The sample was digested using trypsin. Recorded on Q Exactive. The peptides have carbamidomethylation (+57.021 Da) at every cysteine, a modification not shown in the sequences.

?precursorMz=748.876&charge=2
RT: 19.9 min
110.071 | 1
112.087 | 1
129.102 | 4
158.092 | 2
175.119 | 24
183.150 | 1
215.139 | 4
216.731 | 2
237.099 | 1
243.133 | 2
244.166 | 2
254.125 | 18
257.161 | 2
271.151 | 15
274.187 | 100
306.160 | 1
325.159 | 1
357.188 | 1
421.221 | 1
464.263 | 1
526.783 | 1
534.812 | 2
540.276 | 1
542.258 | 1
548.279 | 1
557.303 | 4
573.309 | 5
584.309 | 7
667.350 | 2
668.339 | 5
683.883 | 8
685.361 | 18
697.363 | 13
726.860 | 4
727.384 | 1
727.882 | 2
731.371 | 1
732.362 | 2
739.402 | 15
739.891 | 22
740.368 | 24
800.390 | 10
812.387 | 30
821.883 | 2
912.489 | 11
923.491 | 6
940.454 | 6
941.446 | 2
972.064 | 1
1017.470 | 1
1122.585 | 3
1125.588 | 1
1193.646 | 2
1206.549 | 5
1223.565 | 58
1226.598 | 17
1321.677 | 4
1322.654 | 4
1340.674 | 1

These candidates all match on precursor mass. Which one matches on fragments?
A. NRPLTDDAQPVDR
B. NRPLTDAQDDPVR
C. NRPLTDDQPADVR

C, sequence NRPLTDDQPADVR.

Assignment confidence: 99%
Interpreted peaks:
Imm-R-NH3	112.09
y1-NH3	158.09
y1	175.12
internal LT	215.14
b2-NH3	254.13
y2-NH3	257.16
b2	271.15
y2	274.19
b4-NH3	464.26
y5-NH3	540.28
y5	557.30
y6-H2O	667.35
y6-NH3	668.34
y6	685.36
b6	697.36
precursor-NH3^2+	740.37
y7	800.39
b7	812.39
b8	940.45
b11-NH3	1206.55
b11	1223.57
y11	1226.60